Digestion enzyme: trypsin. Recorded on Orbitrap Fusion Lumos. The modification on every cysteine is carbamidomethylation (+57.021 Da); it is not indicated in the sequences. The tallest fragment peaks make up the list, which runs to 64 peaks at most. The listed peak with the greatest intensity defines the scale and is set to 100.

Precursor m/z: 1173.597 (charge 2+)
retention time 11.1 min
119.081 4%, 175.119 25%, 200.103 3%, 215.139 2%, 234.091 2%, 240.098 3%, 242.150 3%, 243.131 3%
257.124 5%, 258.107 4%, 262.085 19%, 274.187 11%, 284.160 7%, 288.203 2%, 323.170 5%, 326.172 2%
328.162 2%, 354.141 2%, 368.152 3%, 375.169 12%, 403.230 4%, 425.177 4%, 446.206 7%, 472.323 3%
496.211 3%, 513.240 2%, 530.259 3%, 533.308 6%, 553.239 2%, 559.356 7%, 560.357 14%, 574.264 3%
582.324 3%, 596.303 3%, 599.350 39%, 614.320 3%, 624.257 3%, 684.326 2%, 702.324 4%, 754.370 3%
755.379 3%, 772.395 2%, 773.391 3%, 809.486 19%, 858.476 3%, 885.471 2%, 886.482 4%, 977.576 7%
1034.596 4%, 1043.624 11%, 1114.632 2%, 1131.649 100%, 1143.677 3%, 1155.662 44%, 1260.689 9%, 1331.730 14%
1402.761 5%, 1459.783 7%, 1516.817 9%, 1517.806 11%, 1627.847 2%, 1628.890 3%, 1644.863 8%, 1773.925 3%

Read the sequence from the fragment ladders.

Since the precursor at m/z 1173.597 has charge 2+, its neutral mass is 2345.179 Da.

y ladder, starting at 19.018 for water plus a proton, read from the C-terminus:
y1 175.119: +156.101 = R
y2 274.187: +99.068 = V
y3 403.230: +129.043 = E
y5 599.350: +196.120 = possibly P + V
y7 809.486: +210.136 = possibly L/I + P
y9 977.576: +168.090 = possibly A + P
y10 1034.596: +57.020 = G
y11 1131.649: +97.053 = P
y12 1260.689: +129.040 = E
y13 1331.730: +71.041 = A
y14 1402.761: +71.031 = A
y15 1459.783: +57.022 = G
y16 1516.817: +57.034 = G
y17 1644.863: +128.046 = Q
MH+ exceeds the last y ion by 701.32, corresponding to a gap of unknown composition

The b series goes from the N-terminus, and its starting value is a proton (1.007):
b2 262.085: +261.078 = possibly C(+57.02) + T, or M(+15.99) + N
b3 375.169: +113.084 = L/I
b4 446.206: +71.037 = A
b5 574.264: +128.058 = Q
b6 702.324: +128.060 = Q

Partial sequence: [261.078]LAQQQGGAAEPG[168.090][210.136][196.120]EVR. L = Leu or Ile.

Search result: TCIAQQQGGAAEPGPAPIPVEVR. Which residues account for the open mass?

261.078 Da is TC(cam), whose residues add up to 261.078.
168.090 Da is PA, whose residues add up to 168.090.
210.136 Da is PI, whose residues add up to 210.137.
196.120 Da is PV, whose residues add up to 196.121.
Total: 2345.180 Da calculated, 2345.179 Da from the precursor.

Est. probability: 0.99
Identified fragments:
m/z 175.119: y1
m/z 200.103: int(AQ)
m/z 234.091: a2
m/z 257.124: int(QQ)
m/z 262.085: b2
m/z 274.187: y2
m/z 323.170: int(PGPA)
m/z 326.172: int(PVE)
m/z 328.162: int(AQQ)
m/z 375.169: b3
m/z 403.230: y3
m/z 446.206: b4
m/z 533.308: int(PGPAPI)
m/z 574.264: b5
m/z 582.324: y5-NH3
m/z 599.350: y5
m/z 702.324: b6
m/z 809.486: y7
m/z 977.576: y9
m/z 1034.596: y10
m/z 1114.632: y11-NH3
m/z 1131.649: y11
m/z 1260.689: y12
m/z 1331.730: y13
m/z 1402.761: y14
m/z 1459.783: y15
m/z 1516.817: y16
m/z 1627.847: y17-NH3
m/z 1644.863: y17